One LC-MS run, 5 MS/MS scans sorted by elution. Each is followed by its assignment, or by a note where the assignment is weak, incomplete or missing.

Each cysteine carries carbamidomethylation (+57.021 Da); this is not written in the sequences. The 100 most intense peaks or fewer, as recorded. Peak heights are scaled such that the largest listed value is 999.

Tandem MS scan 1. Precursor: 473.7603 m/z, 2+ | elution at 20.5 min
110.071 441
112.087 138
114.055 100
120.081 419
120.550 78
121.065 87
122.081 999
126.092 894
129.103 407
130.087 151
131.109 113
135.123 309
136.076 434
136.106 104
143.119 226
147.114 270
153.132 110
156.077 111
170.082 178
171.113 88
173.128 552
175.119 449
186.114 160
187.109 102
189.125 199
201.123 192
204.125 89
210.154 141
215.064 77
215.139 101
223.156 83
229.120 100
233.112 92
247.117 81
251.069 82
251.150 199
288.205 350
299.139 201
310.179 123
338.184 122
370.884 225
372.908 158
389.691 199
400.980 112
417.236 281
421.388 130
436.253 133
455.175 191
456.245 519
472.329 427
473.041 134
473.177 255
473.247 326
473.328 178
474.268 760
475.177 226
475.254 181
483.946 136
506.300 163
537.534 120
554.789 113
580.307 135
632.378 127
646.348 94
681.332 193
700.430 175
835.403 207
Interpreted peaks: 153.132 = y1, 210.154 = y2, 436.253 = y4, 251.150 = b2, 135.123 = y1-H2O, 136.106 = y1-NH3, 223.156 = a2, 110.071 = immonium H
Rank 1: LHLM(+15.99)PEGK(+6.02)
Confidence: 0.45

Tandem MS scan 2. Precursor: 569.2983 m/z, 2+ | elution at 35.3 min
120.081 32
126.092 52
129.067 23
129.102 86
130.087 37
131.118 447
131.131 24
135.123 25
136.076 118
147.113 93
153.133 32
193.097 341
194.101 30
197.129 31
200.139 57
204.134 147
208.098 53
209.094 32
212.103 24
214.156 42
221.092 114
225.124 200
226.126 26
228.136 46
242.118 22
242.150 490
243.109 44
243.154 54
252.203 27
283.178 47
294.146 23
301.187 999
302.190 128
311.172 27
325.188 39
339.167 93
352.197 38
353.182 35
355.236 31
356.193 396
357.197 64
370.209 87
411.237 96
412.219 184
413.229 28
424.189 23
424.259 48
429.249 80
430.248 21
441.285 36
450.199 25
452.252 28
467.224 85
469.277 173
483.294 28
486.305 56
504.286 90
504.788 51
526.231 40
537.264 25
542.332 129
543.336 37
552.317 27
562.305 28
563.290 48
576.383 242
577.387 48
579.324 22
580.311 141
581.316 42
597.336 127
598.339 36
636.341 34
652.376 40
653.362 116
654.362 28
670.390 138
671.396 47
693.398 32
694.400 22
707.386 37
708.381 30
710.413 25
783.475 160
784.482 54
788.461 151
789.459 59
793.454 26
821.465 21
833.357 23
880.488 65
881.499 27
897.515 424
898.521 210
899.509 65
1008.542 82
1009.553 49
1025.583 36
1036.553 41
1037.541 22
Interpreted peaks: 153.133 = y1, 252.203 = y2, 576.383 = y5, 788.461 = y7, 221.092 = b2, 135.123 = y1-H2O, 193.097 = a2, 136.076 = immonium Y, 194.101 = a2 iso1, 577.387 = y5 iso1, 789.459 = y7 iso1
Rank 1: GYEPDPNIVK(+6.02)
Confidence: 0.35

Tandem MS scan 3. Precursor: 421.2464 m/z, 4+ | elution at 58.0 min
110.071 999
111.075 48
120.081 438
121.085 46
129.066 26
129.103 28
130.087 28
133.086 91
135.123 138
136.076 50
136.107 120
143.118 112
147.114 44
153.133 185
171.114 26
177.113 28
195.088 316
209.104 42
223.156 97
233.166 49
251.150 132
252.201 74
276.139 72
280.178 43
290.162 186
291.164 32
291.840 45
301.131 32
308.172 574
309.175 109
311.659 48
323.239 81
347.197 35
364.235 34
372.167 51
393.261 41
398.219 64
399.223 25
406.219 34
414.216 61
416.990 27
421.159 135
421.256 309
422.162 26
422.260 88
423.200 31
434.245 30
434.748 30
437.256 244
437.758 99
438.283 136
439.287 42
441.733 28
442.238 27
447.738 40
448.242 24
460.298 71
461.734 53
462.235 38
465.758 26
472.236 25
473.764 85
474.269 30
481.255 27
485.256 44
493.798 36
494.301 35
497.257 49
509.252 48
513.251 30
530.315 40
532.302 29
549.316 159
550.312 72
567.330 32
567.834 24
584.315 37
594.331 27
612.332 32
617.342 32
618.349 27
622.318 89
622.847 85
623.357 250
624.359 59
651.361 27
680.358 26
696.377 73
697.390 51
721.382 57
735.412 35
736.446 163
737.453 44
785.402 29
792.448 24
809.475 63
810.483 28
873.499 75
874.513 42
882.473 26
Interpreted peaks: 153.133 = y1, 252.201 = y2, 323.239 = y3, 460.298 = y4, 623.357 = y5, 736.446 = y6, 873.499 = y7, 437.256 = y7^2, 291.840 = y7^3, 493.798 = y8^2, 567.330 = y9^2, 195.088 = b2, 308.172 = b3, 549.316 = b5, 696.377 = b6, 809.475 = b7, 473.764 = b8^2, 530.315 = b9^2, 680.358 = b11^2, 135.123 = y1-H2O, 136.107 = y1-NH3, 622.847 = y10-NH3^2, 290.162 = b3-H2O, 792.448 = b7-NH3, 280.178 = a3, 416.990 = prec-NH3^4, 143.118 = int. GI-CO, 171.114 = int. GI, 209.104 = int. HA, 223.156 = int. LH-CO, 251.150 = int. LH, 301.131 = int. YH, 364.235 = int. LHI, 372.167 = int. YHA, 398.219 = int. FLH, 414.216 = int. HIY, 110.071 = immonium H, 120.081 = immonium F, 136.076 = immonium Y, 111.075 = immonium H iso1, 121.085 = immonium F iso1, 291.164 = b3-H2O iso1, 309.175 = b3 iso1, 399.223 = int. FLH iso1, 437.758 = y7^2 iso1, 474.269 = b8^2 iso1, 494.301 = y8^2 iso1, 567.834 = y9^2 iso1, 624.359 = y5 iso1, 737.453 = y6 iso1, 810.483 = b7 iso1
Rank 1: HGILQFLHIYHAVK(+6.02)
Confidence: 0.99
PTMs: a heavy SILAC label on K14 | Molecular formula: C75[13C]6H122N22O17 | Explained intensity: 71% | Order taken from the database: H1-G2, L4-Q5

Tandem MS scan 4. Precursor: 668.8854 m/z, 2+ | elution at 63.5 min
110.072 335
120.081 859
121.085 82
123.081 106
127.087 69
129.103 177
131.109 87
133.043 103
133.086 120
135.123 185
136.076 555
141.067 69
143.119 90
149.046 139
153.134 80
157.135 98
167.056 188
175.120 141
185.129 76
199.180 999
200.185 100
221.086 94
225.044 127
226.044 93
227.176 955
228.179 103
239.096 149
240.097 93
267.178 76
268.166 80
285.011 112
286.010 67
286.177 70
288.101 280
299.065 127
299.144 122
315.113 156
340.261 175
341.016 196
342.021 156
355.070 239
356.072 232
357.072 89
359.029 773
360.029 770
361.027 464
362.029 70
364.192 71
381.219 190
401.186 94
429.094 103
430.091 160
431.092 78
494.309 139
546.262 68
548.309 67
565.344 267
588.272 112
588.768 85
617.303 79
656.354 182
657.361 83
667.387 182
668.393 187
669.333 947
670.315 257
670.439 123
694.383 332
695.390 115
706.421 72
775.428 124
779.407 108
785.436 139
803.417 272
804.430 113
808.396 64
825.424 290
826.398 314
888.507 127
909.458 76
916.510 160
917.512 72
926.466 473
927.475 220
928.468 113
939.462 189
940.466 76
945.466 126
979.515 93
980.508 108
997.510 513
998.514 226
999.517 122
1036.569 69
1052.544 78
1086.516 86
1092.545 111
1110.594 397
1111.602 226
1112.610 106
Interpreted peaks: 153.134 = y1, 267.178 = y3, 381.219 = y4, 494.309 = y5, 565.344 = y6, 694.383 = y7, 825.424 = y8, 926.466 = y9, 997.510 = y10, 1110.594 = y11, 227.176 = b2, 340.261 = b3, 135.123 = y1-H2O, 364.192 = y4-NH3, 548.309 = y6-NH3, 808.396 = y8-NH3, 909.458 = y9-NH3, 979.515 = y10-H2O, 199.180 = a2, 268.166 = int. LAT-H2O, 286.177 = int. LAT, 200.185 = a2 iso1, 228.179 = b2 iso1, 695.390 = y7 iso1, 927.475 = y9 iso1, 998.514 = y10 iso1, 999.517 = y10 iso2, 1111.602 = y11 iso1, 1112.610 = y11 iso2
Rank 1: LLLATMEALNGGK(+6.02)
Confidence: 0.99
PTMs: a heavy SILAC label on K13 | Molecular formula: C52[13C]6H103N15O18S | Explained intensity: 35% | Order taken from the database: none

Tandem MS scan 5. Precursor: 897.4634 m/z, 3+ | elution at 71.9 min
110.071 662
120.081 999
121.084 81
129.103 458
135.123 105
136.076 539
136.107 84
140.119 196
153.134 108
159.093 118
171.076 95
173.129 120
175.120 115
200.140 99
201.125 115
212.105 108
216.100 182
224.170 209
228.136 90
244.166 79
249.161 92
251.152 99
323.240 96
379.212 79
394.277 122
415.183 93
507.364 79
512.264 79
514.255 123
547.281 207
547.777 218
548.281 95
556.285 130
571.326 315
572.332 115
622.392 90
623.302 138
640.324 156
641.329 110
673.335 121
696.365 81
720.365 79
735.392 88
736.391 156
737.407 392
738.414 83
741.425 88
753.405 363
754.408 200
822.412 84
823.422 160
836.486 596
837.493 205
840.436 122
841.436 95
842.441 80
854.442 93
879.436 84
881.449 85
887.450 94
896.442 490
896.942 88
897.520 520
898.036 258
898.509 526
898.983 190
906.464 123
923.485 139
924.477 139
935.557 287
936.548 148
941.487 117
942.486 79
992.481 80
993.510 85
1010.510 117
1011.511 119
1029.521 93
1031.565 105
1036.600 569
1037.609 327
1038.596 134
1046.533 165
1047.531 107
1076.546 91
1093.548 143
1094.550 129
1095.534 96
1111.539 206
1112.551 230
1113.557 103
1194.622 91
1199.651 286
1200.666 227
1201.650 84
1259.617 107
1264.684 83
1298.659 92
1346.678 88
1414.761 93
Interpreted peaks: 153.134 = y1, 224.170 = y2, 323.240 = y3, 394.277 = y4, 507.364 = y5, 622.392 = y6, 737.407 = y7, 836.486 = y8, 935.557 = y9, 1036.600 = y10, 1199.651 = y11, 1414.761 = y13, 379.212 = b3, 640.324 = b5, 753.405 = b6, 840.436 = b7, 941.487 = b8, 135.123 = y1-H2O, 136.107 = y1-NH3, 623.302 = b5-NH3, 735.392 = b6-H2O, 736.391 = b6-NH3, 823.422 = b7-NH3, 923.485 = b8-H2O, 924.477 = b8-NH3, 1010.510 = b9-H2O, 1011.511 = b9-NH3, 1112.551 = b10-NH3, 556.285 = b10-H2O^2, 1259.617 = b11-NH3, 673.335 = b12-H2O^2, 173.129 = int. IS-CO, 201.125 = int. IS, 216.100 = int. SQ, 251.152 = int. IH, 415.183 = int. DDIA, 512.264 = int. IHNF, 110.071 = immonium H, 120.081 = immonium F, 136.076 = immonium Y, 121.084 = immonium F iso1, 641.329 = b5 iso1, 738.414 = y7 iso1, 754.408 = b6 iso1, 837.493 = y8 iso1, 841.436 = b7 iso1, 842.441 = b7 iso2, 942.486 = b8 iso1, 1037.609 = y10 iso1, 1113.557 = b10-NH3 iso1
Rank 1: QIHNFISTSTFSQYTVVDDIAVAK(+6.02)
Confidence: 0.99
PTMs: a heavy SILAC label on K24 | Molecular formula: C115[13C]6H186N30O39 | Explained intensity: 56% | Order taken from the database: Q1-H3, N4-F5, S9-F11, S12-Q13

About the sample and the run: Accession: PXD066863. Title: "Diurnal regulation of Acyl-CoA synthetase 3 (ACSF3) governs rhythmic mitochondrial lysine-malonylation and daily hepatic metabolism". The sample under study is from Mus musculus. The study asks how the mitochondrial enzyme ACSF3 drives daily rhythms of protein lysine malonylation and hepatic metabolism. Livers from control shRNA and Acsf3 knockdown mice were collected around the clock, spiked with a common heavy SILAC liver reference, and malonylated peptides were enriched and quantified. Liver extracts in 8 M urea with inhibitors, mixed with heavy SILAC reference, reduced, alkylated, LysC/trypsin digested, HLB desalted; anti-malonyl-lysine immunoaffinity enrichment; nanoLC C18 90-min gradient on Orbitrap Exploris 480. Digestion protease: trypsin. Spectra were acquired by HCD fragmentation; the instrument was Orbitrap Exploris 480.